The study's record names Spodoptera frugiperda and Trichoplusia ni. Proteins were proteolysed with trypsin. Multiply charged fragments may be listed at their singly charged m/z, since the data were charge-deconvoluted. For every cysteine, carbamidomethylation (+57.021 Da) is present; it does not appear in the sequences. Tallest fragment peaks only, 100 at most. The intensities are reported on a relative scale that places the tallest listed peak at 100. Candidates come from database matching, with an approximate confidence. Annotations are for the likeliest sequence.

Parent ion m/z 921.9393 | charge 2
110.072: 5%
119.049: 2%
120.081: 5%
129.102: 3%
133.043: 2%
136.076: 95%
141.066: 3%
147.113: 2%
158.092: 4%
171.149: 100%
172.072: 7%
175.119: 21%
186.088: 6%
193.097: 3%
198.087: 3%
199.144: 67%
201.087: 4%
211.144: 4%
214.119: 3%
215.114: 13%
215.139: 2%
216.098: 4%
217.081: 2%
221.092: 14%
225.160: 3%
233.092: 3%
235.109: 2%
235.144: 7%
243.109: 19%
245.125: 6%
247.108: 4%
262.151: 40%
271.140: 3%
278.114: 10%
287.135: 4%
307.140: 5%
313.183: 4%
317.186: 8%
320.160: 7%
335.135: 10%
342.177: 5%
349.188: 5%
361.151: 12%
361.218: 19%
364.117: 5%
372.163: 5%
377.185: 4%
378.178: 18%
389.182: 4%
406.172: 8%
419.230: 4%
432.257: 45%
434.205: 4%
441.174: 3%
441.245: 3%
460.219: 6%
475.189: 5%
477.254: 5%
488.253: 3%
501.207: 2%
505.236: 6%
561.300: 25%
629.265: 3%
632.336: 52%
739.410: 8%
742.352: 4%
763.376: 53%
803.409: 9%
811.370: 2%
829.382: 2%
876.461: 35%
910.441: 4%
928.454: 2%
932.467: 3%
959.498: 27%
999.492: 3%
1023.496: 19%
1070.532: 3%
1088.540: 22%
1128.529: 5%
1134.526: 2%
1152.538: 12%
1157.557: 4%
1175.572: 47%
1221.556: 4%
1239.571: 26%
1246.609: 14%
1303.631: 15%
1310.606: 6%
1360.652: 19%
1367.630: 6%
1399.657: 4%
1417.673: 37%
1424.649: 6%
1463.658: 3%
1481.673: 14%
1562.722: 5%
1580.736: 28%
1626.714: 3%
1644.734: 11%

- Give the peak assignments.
  175.119: y1 +R | 262.151: y2 +S | 361.218: y3 +V | 432.257: y4 +A | 561.300: y5 +E | 632.336: y6 +A | 763.376: y7 +M | 876.461: y8 +L | 1023.496: y9 +M(ox) | 1152.538: y10 +E | 1239.571: y11 +S | 1310.606: y12 +A | 1367.630: y13 +G | 1424.649: y14 +G | 1481.673: y15 +G | 1644.734: y16 +Y | 199.144: b2 +VV | 419.230: b4 +YG | 158.092: y1-NH3 | 245.125: y2-NH3 | 959.498: y9-CH4SO | 1088.540: y10-CH4SO | 1134.526: y10-H2O | 1175.572: y11-CH4SO | 1221.556: y11-H2O | 1246.609: y12-CH4SO | 1303.631: y13-CH4SO | 1360.652: y14-CH4SO | 1417.673: y15-CH4SO | 1463.658: y15-H2O | 1580.736: y16-CH4SO | 1626.714: y16-H2O | 171.149: a2 | 172.072: int GGG | 186.088: int GGA | 193.097: int YG-CO | 198.087: int GAS-H2O | 201.087: int AE | 216.098: int GAS | 217.081: int SE | 221.092: int YG | 243.109: int GGGA | 278.114: int YGG | 320.160: int VYG | 335.135: int YGGG | 364.117: int SEM(ox) | 136.076: Imm-Y

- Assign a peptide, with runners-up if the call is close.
  VVYGGGASEM(ox)LMAEAVSR - 99%

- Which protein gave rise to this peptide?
  T-complex protein 1 subunit beta (LOC118263692, A0A9R0CWS6, Spodoptera frugiperda), residues 428 to 445.

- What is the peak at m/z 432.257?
  m/z 432.257 represents y4, namely the last 4 residues (AVSR), charge 1+.

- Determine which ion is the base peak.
  At m/z 171.149 the ion is a2, which denotes the first 2 residues (VV), charge 1+, minus CO.

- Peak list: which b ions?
  b2 and b4.